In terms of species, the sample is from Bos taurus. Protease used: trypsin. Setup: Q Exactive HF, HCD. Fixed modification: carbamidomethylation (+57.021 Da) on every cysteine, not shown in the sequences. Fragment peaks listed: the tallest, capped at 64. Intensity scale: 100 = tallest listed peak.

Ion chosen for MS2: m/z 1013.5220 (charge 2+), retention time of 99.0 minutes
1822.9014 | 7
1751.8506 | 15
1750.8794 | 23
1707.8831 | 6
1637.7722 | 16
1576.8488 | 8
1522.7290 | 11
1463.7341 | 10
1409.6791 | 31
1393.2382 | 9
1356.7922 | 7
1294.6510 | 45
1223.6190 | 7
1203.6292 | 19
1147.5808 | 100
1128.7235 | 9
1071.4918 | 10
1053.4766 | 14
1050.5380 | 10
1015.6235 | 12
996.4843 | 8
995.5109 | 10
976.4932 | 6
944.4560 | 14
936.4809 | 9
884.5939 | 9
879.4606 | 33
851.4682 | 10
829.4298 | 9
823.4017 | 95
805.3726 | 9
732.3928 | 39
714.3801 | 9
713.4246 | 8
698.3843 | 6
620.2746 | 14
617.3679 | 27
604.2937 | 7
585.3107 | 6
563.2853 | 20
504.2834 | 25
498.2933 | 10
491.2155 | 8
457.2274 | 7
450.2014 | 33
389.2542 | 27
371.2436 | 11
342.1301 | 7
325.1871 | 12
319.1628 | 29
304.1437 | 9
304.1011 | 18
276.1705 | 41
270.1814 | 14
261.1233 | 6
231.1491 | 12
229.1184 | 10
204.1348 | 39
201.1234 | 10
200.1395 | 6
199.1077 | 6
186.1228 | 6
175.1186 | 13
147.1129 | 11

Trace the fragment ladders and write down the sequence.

A precursor at m/z 1013.5220 with charge 2+ means a neutral mass of 2025.029 Da.

With water plus a proton (19.018) as the starting point, the y ladder from the C-terminus reads:
y1 147.1129: +128.0951 = K
y2 204.1348: +57.0219 = G
y3 319.1628: +115.0280 = D
y4 450.2014: +131.0386 = M
y5 563.2853: +113.0839 = L/I
y7 823.4017: +260.1164 = a gap that fits L/I + M(+15.99), or P + Y (order open)
y8 936.4809: +113.0792 = L/I
y9 1050.5380: +114.0571 = N
y10 1147.5808: +97.0428 = P
y11 1294.6510: +147.0702 = F
y12 1409.6791: +115.0281 = D
y14 1637.7722: +228.0931 = a gap that fits D + L/I, or E + V, or M + P, or N + N (order open)
From: last y ion; to: whole peptide (MH+); difference: 388.26 = unidentified residues

b fragments, read from the N-terminus, starting with one proton (1.007):
b2 276.1705: +275.1632 = a gap that fits F + K (order open)
b3 389.2542: +113.0837 = L/I
b4 504.2834: +115.0292 = D
b5 617.3679: +113.0845 = L/I
b6 732.3928: +115.0249 = D
b7 879.4606: +147.0678 = F
b(n) 1203.6292: +324.1686 = unidentified residues
b(n) 1576.8488: +373.2196 = unidentified residues
b(n) 1707.8831: +131.0343 = M
b(n) 1822.9014: +115.0183 = D
Last b -> MH+ - H2O (whole peptide): 185.12 = a gap that fits G + K (order open)

Sequence with mass gaps: (275.1632 Da)LDLDFPNL(260.1164 Da)LMDGK. Any L could be I.

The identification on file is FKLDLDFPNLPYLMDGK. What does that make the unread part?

FK accounts for the 275.1632 gap (calc. 275.163).
PY accounts for the 260.1164 gap (calc. 260.116).
Whole peptide: calculated 2025.028 Da, measured 2025.029.

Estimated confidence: firm
What each peak is:
| m/z | ion |
|---|---|
| 147.11 | y1 |
| 204.13 | y2 |
| 319.16 | y3 |
| 450.20 | y4 |
| 563.29 | y5 |
| 823.40 | y7 |
| 936.48 | y8 |
| 1050.54 | y9 |
| 1147.58 | y10 |
| 1294.65 | y11 |
| 1409.68 | y12 |
| 1637.77 | y14 |
| 1750.88 | y15 |
| 276.17 | b2 |
| 389.25 | b3 |
| 504.28 | b4 |
| 617.37 | b5 |
| 732.39 | b6 |
| 879.46 | b7 |
| 1203.63 | b10 |
| 1576.85 | b13 |
| 1707.88 | b14 |
| 1822.90 | b15 |
| 186.12 | y2-18 |
| 371.24 | b3-18 |
| 714.38 | b6-18 |
| 851.47 | a7 |
| 201.12 | int(LD-28) |
| 229.12 | int(LD) |
| 261.12 | int(PY) |
| 325.19 | int(PNL) |
| 457.23 | int(LDLD) |
| 491.22 | int(DLDF) |
| 620.27 | int(PYLMD) |
| 698.38 | int(PNLPYL) |